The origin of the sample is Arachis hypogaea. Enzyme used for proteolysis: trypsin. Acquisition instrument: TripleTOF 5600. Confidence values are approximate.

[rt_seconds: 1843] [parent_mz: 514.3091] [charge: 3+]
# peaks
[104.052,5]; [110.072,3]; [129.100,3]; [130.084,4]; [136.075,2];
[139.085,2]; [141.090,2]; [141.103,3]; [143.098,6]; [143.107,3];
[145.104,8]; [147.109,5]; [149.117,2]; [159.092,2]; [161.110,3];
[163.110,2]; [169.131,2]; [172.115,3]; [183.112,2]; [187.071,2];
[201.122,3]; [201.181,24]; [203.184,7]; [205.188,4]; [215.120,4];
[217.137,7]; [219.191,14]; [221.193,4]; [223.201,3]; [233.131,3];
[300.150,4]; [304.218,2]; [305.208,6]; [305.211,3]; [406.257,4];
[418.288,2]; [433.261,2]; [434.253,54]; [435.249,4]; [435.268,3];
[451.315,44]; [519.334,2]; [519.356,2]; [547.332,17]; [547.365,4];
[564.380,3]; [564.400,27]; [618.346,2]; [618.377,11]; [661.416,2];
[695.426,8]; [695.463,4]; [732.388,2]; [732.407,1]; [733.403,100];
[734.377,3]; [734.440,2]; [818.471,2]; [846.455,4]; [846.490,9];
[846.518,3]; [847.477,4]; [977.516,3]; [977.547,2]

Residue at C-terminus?
That is lysine (K).

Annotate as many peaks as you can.
y_1 at 451.315 | y_2 at 564.400 | b_1 at 434.253 | b_2 at 547.332 | b_3 at 618.377 | b_4 at 733.403 | b_5 at 846.490 | b_6 at 977.516 | y_6-NH3 at 977.547 | a_1 at 406.257 | a_2 at 519.334 | internal AD at 187.071 | immonium M at 104.052 | whole tag at 305.211

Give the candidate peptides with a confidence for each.
1. [iTRAQ8plex]-EIADIMLK[iTRAQ8plex], 99%

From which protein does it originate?
Clp R domain-containing protein (Ahy_A08g041178, A0A445C1V2), residues 857 to 864; number of other genes with the same peptide: 2.